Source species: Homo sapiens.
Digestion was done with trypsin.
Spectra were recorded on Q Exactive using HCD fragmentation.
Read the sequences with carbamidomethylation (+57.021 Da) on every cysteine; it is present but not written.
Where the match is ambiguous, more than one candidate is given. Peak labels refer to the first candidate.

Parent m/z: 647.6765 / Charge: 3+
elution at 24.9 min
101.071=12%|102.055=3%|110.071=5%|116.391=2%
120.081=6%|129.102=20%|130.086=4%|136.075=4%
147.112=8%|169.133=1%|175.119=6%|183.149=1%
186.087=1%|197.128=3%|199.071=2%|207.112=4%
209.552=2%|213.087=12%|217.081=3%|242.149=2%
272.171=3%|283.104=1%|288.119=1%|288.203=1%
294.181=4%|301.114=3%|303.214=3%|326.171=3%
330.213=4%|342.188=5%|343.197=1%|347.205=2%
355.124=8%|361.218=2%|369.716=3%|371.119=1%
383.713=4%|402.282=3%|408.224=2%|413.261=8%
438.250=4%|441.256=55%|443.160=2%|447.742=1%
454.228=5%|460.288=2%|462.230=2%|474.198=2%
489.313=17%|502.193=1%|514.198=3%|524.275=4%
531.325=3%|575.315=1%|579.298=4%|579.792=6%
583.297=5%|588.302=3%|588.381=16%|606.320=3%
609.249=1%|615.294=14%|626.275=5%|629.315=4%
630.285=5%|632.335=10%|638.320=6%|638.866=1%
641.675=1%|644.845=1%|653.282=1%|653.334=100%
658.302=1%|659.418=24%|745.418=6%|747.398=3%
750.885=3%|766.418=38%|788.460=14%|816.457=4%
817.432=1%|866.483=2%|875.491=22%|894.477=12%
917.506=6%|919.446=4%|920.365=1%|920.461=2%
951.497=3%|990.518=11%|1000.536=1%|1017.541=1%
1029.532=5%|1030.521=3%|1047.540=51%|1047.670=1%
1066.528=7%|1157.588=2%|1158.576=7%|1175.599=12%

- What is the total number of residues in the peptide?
  Peptide length = 18 residues.

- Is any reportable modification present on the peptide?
  No, none to report.

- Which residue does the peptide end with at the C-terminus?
  Lysine (K)

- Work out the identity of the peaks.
  imm Q 101.071; imm E 102.055; y1-H2O 129.102; y1-NH3 130.086; y1 147.112; int VP-CO 169.133; int NA 186.087; int VP 197.128; int SE-H2O 199.071; int PD 213.087; int SE 217.081; int IQ 242.149; int SEA 288.119; int QGD 301.114; y2 303.214; int PDI 326.171; y6(2+) 330.213; b3 342.188; b7(2+) 383.713; y3 402.282; a4 413.261; y8(2+) 438.250; b4 441.256; b8(2+) 447.742; int PDIQ 454.228; y4 489.313; y10(2+) 524.275; y11-H2O(2+) 579.298; y11-NH3(2+) 579.792; y11(2+) 588.302; y5 588.381; int PDIQGD 626.275; p-H2O(3+) 641.675; y12(2+) 644.845; b6 653.334; y6 659.418; y14(2+) 750.885; b7 766.418; y7 788.460; a8 866.483; y8 875.491; b8 894.477; b9 951.497; y9 990.518; y10-H2O 1029.532; y10-NH3 1030.521; y10 1047.540; b10 1066.528; y11-H2O 1157.588; y11-NH3 1158.576; y11 1175.599

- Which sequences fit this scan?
  RNAVPDIQGDSEAVSVRK [99%]

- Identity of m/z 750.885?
  m/z 750.885 = y14(2+); the last 14 residues (PDIQGDSEAVSVRK), charge 2+.

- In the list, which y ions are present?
  y1, y2, y3, y4, y5, y6, y7, y8, y9, y10, y11, y12 and y14.

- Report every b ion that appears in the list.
  b3, b4, b6, b7, b8, b9 and b10.

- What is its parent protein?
  cAMP-dependent protein kinase inhibitor gamma (PKIG, Q9Y2B9), residues 20 to 37.